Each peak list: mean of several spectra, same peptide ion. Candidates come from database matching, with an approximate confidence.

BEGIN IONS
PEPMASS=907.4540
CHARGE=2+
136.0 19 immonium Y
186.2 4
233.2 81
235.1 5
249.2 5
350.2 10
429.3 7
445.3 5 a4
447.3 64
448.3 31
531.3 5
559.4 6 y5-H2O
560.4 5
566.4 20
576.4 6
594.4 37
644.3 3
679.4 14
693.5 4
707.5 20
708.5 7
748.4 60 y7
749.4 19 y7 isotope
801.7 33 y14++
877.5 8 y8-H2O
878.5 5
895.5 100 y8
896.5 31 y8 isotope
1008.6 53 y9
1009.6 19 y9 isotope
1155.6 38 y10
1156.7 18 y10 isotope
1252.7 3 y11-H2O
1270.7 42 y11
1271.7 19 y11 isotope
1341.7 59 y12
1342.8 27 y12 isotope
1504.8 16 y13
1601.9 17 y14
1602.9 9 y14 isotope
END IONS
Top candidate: VLPYADFIFGNETEAK
Confidence: very high, 99%
Next best: n/a
Molecular formula: C85H124N18O26
Calculated mass: 1812.8934 Da
Bonds covered: 8 of 15

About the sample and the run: Source species: Zea mays. Peptide fragmentation: HCD. MS2 resolution: low (0.5 m/z tolerance).